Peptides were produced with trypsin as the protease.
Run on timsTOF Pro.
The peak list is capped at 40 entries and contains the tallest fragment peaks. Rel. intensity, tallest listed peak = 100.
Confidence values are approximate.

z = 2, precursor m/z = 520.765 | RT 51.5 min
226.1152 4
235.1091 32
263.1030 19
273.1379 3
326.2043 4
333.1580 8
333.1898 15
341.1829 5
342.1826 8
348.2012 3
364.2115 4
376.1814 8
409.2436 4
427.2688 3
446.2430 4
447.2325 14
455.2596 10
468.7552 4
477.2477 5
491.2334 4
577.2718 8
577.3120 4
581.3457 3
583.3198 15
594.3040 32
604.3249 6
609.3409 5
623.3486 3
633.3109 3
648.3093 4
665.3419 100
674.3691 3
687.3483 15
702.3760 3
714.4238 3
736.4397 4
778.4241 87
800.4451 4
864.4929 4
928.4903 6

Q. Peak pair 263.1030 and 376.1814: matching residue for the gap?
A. The gap comes to 113.0784. The residue that fits is leucine or isoleucine (L/I), residue mass 113.0841.

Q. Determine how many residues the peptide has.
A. A total of 8 residues.

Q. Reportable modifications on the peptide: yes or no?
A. The answer is no.

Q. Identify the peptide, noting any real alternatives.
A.
  DFLAFNWK (prob. 99%)

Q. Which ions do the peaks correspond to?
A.
ion	m/z
y5	665.3419
y6	778.4241
b5	594.3040
a2	235.1091
b2	263.1030
y2	333.1898
b4	447.2325
AFN internal	333.1580
b3	376.1814
y4-NH3	577.2718
y5-NH3	648.3093
LAFN internal	446.2430